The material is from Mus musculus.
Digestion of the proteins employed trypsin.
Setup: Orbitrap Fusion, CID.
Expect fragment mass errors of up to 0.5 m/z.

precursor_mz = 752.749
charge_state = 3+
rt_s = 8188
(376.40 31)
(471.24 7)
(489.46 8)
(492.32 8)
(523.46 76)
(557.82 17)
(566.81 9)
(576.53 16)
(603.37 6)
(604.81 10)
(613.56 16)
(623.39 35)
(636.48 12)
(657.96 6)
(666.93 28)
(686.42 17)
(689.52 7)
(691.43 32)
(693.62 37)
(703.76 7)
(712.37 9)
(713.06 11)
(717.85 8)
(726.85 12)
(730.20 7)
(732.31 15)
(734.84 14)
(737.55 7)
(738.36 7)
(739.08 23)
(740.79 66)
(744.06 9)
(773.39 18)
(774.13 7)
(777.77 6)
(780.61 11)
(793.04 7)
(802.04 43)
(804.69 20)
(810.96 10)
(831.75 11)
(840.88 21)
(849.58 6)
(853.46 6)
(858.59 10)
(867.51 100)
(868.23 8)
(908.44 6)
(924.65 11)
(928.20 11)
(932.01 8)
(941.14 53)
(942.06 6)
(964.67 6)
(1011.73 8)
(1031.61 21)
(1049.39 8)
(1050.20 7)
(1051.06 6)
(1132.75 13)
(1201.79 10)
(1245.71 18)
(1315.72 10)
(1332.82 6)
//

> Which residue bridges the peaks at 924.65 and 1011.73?
The gap comes to 87.08. The residue that fits is serine (S), residue mass 87.03.

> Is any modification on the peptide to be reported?
Yes, the peptide bears a TMT 6/10/11-plex tag on the N-terminus and a TMT 6/10/11-plex tag on K17.

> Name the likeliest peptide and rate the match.
[+229.1629]-MLENQSSLLSGSSGIFK[+229.1629]
How sure: near certain, 99%

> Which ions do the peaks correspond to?
376.40 is y1 +K[+229.1629] | 523.46 is y2 +F | 636.48 is y3 +I | 693.62 is y4 +G | 780.61 is y5 +S | 924.65 is y7 +GS | 1011.73 is y8 +S | 603.37 is b3 +[+229.1629]-MLE | 1132.75 is b8 | 566.81 is b8(2+) | 1245.71 is b9 +L | 623.39 is b9(2+) | 1332.82 is b10 +S | 666.93 is b10(2+) | 739.08 is b12(2+) +GS | 810.96 is b14(2+) +SG | 941.14 is b16(2+) +IF | 849.58 is y6-18 | 657.96 is b10-18(2+) | 686.42 is b11-18(2+) | 730.20 is b12-18(2+) | 802.04 is b14-18(2+) | 858.59 is b15-18(2+) | 689.52 is a4 | 867.51 is y6 or b15(2+)

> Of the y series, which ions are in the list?
y1, y2, y3, y4, y5, y7 and y8.